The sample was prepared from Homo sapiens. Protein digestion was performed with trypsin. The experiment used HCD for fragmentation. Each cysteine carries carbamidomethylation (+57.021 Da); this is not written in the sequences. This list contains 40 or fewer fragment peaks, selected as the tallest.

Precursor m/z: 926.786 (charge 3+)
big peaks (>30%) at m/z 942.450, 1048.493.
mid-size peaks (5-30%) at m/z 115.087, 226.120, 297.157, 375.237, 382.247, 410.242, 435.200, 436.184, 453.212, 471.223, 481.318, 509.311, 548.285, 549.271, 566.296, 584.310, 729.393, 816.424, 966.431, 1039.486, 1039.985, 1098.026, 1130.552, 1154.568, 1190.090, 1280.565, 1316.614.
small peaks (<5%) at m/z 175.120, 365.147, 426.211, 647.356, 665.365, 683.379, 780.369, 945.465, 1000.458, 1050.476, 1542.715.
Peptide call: SSPQALVPN(+0.98)GRQPEGEGGAESPGAESLR [good, 90%]
PTMs: deamidation on N9; Chemical formula: C114H184N36O45; Cleavages seen: 13 of 27; Organism: Homo sapiens; Order taken from the database: S1-Q4, P8-N9, G10-Q12, P13-E14, G15-E16, G17-A19, P22-E25, S26-L27
Ions assigned: y21(2+) = 1048.493, y19(2+) = 942.450, int. PQA = 297.157, int. PQ = 226.120, y22(2+) = 1098.026, int. PQAL = 410.242, y8 = 816.424, y23(2+) = 1154.568, y24(2+) = 1190.090, y7 = 729.393, y21-NH3(2+) = 1039.985, b5-H2O = 453.212, y12 = 1130.552, b6-H2O = 566.296, int. PQALV = 509.311, y3 = 375.237, b6 = 584.310, y14 = 1316.614, y21-H2O(2+) = 1039.486, b5 = 471.223, b7 = 683.379, b7-H2O = 665.365, y16 = 1542.715, int. PN(+0.98)GR = 426.211, y9 = 945.465, y1 = 175.120